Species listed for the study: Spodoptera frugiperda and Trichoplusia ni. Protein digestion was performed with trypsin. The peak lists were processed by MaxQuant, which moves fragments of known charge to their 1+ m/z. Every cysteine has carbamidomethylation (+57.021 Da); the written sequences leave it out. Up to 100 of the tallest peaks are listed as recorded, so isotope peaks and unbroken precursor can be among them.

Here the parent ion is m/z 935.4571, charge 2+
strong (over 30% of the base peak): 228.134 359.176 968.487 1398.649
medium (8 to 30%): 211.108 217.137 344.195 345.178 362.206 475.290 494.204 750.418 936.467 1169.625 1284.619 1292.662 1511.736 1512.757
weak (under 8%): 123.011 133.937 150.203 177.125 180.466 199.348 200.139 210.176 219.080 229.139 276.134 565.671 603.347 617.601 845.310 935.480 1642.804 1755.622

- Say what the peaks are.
  a2 (200.14) | b2-NH3 (211.11) | SM internal (219.08) | b2 (228.13) | b2 iso1 (229.14) | FQ internal (276.13) | y3-H2O (344.20) | y3-NH3 (345.18) | b3 (359.18) | y3 (362.21) | y4 (475.29) | y5 (603.35) | y6 (750.42) | y8 (968.49) | y12 (1398.65) | y13 (1511.74) | y14 (1642.80)

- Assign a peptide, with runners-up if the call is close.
  VQMLDDSISMFQIQSK (confident)

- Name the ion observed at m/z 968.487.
  At m/z 968.487: y8, corresponding to the last 8 residues (SMFQIQSK), charge 1+.

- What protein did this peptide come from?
  Moesin/ezrin/radixin homolog 1 (LOC118262939, A0A9R0DUY4, Spodoptera frugiperda), residues 82 to 97; it is shared, with other genes numbering 1.

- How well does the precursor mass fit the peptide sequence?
  Since the calculated m/z is 935.4579, the error works out to -0.8 ppm.